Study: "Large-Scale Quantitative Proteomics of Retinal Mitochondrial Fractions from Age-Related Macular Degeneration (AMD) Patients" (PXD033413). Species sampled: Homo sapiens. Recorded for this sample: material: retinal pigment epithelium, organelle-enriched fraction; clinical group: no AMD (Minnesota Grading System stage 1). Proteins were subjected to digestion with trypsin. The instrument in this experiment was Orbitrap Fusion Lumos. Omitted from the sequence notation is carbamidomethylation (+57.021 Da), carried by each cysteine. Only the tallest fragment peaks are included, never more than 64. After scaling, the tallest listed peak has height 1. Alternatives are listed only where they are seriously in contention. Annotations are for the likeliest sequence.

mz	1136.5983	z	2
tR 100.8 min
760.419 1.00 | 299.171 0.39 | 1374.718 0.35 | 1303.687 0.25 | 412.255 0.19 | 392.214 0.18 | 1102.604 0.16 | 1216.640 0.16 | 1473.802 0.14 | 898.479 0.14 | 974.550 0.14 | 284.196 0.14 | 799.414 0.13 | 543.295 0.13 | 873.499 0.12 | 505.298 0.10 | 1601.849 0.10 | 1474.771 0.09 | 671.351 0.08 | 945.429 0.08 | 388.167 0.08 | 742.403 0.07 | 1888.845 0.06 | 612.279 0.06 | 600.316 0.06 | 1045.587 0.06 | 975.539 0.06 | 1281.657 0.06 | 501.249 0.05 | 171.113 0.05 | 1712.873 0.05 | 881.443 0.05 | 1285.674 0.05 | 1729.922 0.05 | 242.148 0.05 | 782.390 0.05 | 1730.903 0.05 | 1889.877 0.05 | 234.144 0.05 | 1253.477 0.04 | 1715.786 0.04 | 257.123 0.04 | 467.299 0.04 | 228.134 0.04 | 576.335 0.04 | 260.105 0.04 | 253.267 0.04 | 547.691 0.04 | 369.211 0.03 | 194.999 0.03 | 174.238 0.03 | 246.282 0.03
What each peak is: 171.11 is b2; 228.13 is int. VQ; 234.14 is y2; 242.15 is int. QL; 257.12 is int. QQ; 260.11 is int. MQ; 299.17 is b3; 369.21 is int. LPSA; 388.17 is int. MQQ; 392.21 is y4; 412.26 is b4; 501.25 is int. QLMQ; 505.30 is y5; 543.30 is b5; 576.34 is y6; 600.32 is y13-NH3²⁺; 671.35 is b6; 742.40 is y8-H2O; 760.42 is y8; 782.39 is b7-NH3; 799.41 is b7; 873.50 is y9; 881.44 is b8-NH3; 898.48 is b8; 974.55 is y10; 1045.59 is y11; 1102.60 is y12; 1216.64 is y13; 1285.67 is y14-H2O; 1303.69 is y14; 1374.72 is y15; 1473.80 is y16; 1601.85 is y17; 1712.87 is y18-NH3; 1729.92 is y18
Rank 1: AVQLMQQVASNGATLPSALSASK
Match probability: 99%
Modified residues: none
Formula: C96H166N28O33S
Calculated mass: 2271.1893 Da
Mass error: -3.2 ppm
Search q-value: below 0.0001
Organism: Homo sapiens